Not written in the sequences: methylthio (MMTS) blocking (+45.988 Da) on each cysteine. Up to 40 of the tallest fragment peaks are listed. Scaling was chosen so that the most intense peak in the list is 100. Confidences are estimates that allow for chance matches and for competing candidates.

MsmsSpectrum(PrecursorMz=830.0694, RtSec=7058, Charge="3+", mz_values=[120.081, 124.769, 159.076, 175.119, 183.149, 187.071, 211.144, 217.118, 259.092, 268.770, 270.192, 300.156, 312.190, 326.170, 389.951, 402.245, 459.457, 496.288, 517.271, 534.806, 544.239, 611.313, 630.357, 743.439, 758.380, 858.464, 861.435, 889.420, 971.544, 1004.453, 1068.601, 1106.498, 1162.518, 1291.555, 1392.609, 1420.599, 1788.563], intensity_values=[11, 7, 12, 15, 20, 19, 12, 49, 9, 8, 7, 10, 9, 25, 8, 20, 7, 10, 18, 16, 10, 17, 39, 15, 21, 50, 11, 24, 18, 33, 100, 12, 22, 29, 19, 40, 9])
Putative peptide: RLPEDFMDTGEEPLDLLDVQR
Probability correct: 0.99
Other possibilities: none found
Molecular formula: C107H170N28O38S; Calculated mass: 2487.1952 Da; Precursor mass error: -3.5 ppm; Matched intensity: 82%; Precursor neutral mass: 2487.186 Da; Residues whose order the peaks leave open: R1-L2, P3-E4, T9-G10, V19-Q20
Annotation: 175.119 (y1+); 402.245 (y3+); 517.271 (y4+); 630.357 (y5+); 743.439 (y6+); 858.464 (y7+); 971.544 (y8+); 1068.601 (y9+); 534.806 (y9++); 270.192 (b2+); 496.288 (b4+); 611.313 (b5+); 758.380 (b6+); 889.420 (b7+); 1004.453 (b8+); 1162.518 (b10+); 1291.555 (b11+); 1420.599 (b12+); 1392.609 (a12+); 159.076 (int(TG)); 183.149 (int(LP-CO)); 187.071 (int(GE)); 211.144 (int(LP)); 259.092 (int(EE)); 326.170 (int(PLD)); 120.081 (imm F)

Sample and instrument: Sample origin: Marchantia polymorpha. Digestion enzyme: trypsin. Acquired on Orbitrap Exploris 480 with HCD.